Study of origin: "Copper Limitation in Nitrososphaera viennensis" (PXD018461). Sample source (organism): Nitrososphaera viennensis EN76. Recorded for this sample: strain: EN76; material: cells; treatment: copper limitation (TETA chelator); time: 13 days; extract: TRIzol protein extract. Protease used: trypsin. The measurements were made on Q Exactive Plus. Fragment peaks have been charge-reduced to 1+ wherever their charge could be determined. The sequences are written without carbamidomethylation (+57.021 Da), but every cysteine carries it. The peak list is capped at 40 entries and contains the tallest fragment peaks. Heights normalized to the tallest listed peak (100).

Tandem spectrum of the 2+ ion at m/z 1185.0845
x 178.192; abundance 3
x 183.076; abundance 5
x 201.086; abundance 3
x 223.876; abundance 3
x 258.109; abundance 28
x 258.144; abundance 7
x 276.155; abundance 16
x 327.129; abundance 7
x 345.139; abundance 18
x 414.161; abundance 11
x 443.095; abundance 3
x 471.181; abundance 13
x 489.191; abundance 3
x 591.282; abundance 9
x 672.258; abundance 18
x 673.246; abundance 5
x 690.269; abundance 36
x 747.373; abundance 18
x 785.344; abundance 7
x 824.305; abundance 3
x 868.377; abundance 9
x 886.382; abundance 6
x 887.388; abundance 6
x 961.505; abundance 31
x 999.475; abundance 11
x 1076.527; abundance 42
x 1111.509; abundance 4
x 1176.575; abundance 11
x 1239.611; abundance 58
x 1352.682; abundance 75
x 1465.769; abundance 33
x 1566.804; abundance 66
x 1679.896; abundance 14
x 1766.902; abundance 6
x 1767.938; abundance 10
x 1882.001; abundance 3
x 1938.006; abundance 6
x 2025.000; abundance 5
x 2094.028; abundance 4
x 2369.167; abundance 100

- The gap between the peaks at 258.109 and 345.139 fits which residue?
  They sit 87.030 apart, and that matches serine (S) (residue mass 87.032).

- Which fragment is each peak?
  276.155	y2 +EK
591.282	y4 +WE
747.373	y5 +R
961.505	y7 +TI
1076.527	y8 +D
1239.611	y9 +Y
1352.682	y10 +L
1465.769	y11 +I
1566.804	y12 +T
1679.896	y13 +L
1766.902	y14 +S
1938.006	y16 +GN
2025.000	y17 +S
201.086	b2 +(+42.01)-SA
258.109	b3 +G
345.139	b4 +S
489.191	b6 +SG
690.269	b8 +NS
2094.028	b19
258.144	y2-H2O
183.076	b2-H2O
327.129	b4-H2O
414.161	b5-H2O
471.181	b6-H2O
672.258	b8-H2O
673.246	b8-NH3
785.344	b9-H2O
886.382	b10-H2O
887.388	b10-NH3
999.475	b11-H2O
1176.575	p-NH3++
2369.167	p

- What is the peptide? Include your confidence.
  (+42.01)-SAGSSGNSLTILYDTIRWEEK (confidence 99%)

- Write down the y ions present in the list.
  y2, y4, y5, y7, y8, y9, y10, y11, y12, y13, y14, y16 and y17.

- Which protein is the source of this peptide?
  Alpha-aminoadipate lysW ligase LysX (lysX1, A0A060HMP5), residues 2 to 22.

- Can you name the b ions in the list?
  b2, b3, b4, b6, b8 and b19.

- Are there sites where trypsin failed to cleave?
  1 missed, following R17.